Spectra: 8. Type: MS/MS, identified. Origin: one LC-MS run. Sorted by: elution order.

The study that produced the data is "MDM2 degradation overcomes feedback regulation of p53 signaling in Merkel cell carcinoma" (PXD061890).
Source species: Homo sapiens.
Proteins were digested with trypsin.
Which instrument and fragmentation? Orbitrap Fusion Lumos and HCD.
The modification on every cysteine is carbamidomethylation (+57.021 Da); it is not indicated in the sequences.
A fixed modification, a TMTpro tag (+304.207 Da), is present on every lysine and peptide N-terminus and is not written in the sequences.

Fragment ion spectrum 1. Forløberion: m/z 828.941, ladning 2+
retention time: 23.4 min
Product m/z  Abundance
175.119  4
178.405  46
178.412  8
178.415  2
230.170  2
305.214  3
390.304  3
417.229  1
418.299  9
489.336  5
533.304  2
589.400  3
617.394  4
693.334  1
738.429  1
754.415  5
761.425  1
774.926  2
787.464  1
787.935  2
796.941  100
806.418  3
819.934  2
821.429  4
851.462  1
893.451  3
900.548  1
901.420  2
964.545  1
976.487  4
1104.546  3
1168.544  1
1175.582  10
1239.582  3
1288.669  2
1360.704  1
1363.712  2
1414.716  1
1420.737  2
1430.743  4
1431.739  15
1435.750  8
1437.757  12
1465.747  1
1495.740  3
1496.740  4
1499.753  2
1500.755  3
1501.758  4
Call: LAQM[+15.9949]SICSSLAR, probability 0.90
Elemental formula: C62[13C]7H122N18[15N]2O22S2; Calculated mass: 1655.8660 Da; Explained intensity: 54%; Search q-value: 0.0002; Species: Homo sapiens
Fragment ions: y1 (175.119), tag ion (305.214), a1 (390.304), b1 (418.299), b2 (489.336), y5 (533.304), a3 (589.400), b3 (617.394), y6 (693.334), b5-CH4SO (787.464), p-CH4SO(2+) (796.941), y7 (806.418), p-H2O(2+) (819.934), b5 (851.462), y8 (893.451), b6-CH4SO (900.548), b6 (964.545), y9-CH4SO (976.487), y10-CH4SO (1104.546), y10 (1168.544), y11-CH4SO (1175.582), y11 (1239.582), b11-NH3 (1465.747)

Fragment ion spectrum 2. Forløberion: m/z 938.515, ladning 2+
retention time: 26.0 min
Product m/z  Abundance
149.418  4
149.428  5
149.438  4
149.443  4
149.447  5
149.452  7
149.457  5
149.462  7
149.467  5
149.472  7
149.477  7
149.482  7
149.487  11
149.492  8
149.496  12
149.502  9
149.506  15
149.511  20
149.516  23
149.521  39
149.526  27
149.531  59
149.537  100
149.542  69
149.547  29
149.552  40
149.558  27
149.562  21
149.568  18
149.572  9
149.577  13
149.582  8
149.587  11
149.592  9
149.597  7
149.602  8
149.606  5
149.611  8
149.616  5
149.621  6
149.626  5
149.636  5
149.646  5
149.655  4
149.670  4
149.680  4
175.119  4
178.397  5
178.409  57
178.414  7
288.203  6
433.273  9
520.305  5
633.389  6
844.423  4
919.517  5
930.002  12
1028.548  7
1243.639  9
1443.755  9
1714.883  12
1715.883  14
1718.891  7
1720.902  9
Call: QSLSQALNQNAELR, probability 0.90
Elemental formula: C72[13C]7H135N23[15N]2O27; Calculated mass: 1875.0135 Da; Explained intensity: 8%; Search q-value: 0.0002; Species: Homo sapiens
Fragment ions: y1 (175.119), y2 (288.203), b1 (433.273), b2 (520.305), b3 (633.389), y7 (844.423), b6 (919.517), p-NH3(2+) (930.002), y9 (1028.548), y11 (1243.639), y13 (1443.755)

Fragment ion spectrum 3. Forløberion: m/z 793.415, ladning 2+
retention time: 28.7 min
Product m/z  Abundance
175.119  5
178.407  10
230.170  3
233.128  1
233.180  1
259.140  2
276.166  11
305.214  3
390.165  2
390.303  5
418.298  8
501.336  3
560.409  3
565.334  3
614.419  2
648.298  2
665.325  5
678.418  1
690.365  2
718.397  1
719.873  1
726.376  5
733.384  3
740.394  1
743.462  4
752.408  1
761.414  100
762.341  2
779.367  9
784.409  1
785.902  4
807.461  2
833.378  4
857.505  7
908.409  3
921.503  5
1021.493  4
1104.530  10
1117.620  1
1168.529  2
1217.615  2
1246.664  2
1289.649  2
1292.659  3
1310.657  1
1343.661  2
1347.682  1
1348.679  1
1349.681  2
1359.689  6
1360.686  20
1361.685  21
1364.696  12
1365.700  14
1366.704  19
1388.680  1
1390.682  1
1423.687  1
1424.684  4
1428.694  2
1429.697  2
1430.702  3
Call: LM[+15.9949]IENPYETR, probability 0.99
Elemental formula: C63[13C]7H113N15[15N]2O22S; Calculated mass: 1584.8142 Da; Explained intensity: 57%; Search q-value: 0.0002; Species: Homo sapiens
Fragment ions: y1 (175.119), y2-NH3 (259.140), y2 (276.166), tag ion (305.214), PYE internal (390.165), a1 (390.303), b1 (418.298), b2-CH4SO (501.336), b2 (565.334), b3-CH4SO (614.419), y5-NH3 (648.298), y5 (665.325), b3 (678.418), b4-CH4SO (743.462), p-CH4SO(2+) (761.414), y6-NH3 (762.341), y6 (779.367), p-H2O(2+) (784.409), b4 (807.461), b5-CH4SO (857.505), y7 (908.409), b5 (921.503), y8 (1021.493), y9-CH4SO (1104.530), b7-CH4SO (1117.620), y9 (1168.529), b8-CH4SO (1246.664), b8-H2O (1292.659), b8 (1310.657)

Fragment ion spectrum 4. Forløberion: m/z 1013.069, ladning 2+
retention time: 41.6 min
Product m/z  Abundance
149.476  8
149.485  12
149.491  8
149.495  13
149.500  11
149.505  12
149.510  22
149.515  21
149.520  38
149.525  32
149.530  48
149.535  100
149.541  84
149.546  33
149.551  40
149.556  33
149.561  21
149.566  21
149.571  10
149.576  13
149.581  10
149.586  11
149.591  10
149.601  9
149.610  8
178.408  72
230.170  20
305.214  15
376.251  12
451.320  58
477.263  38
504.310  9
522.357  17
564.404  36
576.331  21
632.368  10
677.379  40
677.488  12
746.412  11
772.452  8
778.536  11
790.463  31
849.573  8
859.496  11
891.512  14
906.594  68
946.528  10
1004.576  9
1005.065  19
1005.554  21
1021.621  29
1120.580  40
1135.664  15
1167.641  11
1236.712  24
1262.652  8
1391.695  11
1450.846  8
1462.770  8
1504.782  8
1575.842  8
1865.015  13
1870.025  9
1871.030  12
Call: AQQNLSWEEIAK, probability 0.90
Elemental formula: C78[13C]14H147N19[15N]4O27; Calculated mass: 2024.1188 Da; Explained intensity: 11%; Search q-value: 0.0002; Species: Homo sapiens
Fragment ions: tag ion (305.214), b1 (376.251), y1 (451.320), b2 (504.310), y2 (522.357), b3 (632.368), b4 (746.412), b5 (859.496), b6 (946.528)
Looks chimeric with: GDVTITNDGATILK [z=2] - b2 (477.263), y2 (564.404), b3 (576.331), b4 (677.379), y3 (677.488), y4 (778.536), b5 (790.463), y5 (849.573), b6 (891.512), y6 (906.594), b7 (1005.554), y7 (1021.621), b8 (1120.580), y8 (1135.664), y9 (1236.712), y11 (1450.846), b12 (1462.770)

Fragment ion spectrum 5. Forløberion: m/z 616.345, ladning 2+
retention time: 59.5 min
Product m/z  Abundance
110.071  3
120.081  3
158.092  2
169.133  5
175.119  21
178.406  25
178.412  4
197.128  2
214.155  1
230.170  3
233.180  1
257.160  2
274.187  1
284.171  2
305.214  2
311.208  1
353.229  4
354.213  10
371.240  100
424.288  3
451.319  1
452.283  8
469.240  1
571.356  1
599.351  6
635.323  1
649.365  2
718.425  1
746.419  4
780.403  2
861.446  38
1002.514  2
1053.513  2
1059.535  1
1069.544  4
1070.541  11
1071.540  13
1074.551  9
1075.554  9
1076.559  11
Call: FFFDPVR, probability 0.99
Elemental formula: C55[13C]7H87N11[15N]2O13; Calculated mass: 1230.6722 Da; Explained intensity: 67%; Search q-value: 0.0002; Species: Homo sapiens
Fragment ions: F immonium (120.081), y1-NH3 (158.092), PV-CO internal (169.133), y1 (175.119), PV internal (197.128), y2-NH3 (257.160), y2 (274.187), tag ion (305.214), y3-H2O (353.229), y3-NH3 (354.213), y3 (371.240), a1 (424.288), b1 (452.283), y4-NH3 (469.240), a2 (571.356), b2 (599.351), a3 (718.425), b3 (746.419), y6 (780.403), b4 (861.446)

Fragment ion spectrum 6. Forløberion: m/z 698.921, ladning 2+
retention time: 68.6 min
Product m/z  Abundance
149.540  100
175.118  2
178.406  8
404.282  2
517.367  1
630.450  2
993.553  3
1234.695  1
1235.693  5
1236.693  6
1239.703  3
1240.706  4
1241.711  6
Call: VLIFSQMVR, probability 0.90
Elemental formula: C58[13C]7H110N14[15N]2O15S; Calculated mass: 1395.8233 Da; Explained intensity: 6%; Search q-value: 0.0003
Fragment ions: y1 (175.118), b1 (404.282), b2 (517.367), b3 (630.450), y8 (993.553)

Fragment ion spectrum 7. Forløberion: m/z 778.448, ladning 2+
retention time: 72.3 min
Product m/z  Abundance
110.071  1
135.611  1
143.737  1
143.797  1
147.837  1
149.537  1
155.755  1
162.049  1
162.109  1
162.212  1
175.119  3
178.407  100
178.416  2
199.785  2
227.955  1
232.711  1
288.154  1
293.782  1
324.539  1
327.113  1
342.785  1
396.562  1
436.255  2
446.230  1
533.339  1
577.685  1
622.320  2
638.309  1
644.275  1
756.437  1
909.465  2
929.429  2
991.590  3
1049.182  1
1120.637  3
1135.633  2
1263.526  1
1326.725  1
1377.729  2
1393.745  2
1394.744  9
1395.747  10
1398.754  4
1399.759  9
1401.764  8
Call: MEGTVSLLVFR, probability 0.90
Elemental formula: C64[13C]7H119N15[15N]2O19S; Calculated mass: 1554.8764 Da; Explained intensity: 8%; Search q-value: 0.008; Species: Homo sapiens
Fragment ions: y1 (175.119), b1 (436.255), b3 (622.320), b6 (909.465), y9 (991.590), y10 (1120.637), b8 (1135.633)

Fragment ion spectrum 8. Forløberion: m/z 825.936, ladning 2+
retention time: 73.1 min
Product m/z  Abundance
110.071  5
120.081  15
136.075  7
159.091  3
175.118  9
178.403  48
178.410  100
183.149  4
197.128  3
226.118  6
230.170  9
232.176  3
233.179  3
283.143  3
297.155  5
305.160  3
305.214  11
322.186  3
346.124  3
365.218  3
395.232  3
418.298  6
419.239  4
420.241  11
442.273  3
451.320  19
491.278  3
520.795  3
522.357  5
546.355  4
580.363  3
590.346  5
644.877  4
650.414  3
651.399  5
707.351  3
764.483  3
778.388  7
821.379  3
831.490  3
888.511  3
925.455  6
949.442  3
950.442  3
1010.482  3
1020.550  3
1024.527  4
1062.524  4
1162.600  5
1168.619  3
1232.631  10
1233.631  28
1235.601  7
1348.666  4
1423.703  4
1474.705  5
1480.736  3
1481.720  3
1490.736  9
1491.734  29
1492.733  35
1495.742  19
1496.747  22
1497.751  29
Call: DAVLQGMFYFR, probability 0.90
Elemental formula: C71[13C]7H116N16[15N]2O19S; Calculated mass: 1649.8560 Da; Explained intensity: 13%; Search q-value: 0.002; Species: Homo sapiens
Fragment ions: F immonium (120.081), Y immonium (136.075), y1 (175.118), y2-NH3 (305.160), tag ion (305.214), y2 (322.186), b1 (420.241), b2 (491.278), b3 (590.346), b5 (831.490), b6 (888.511)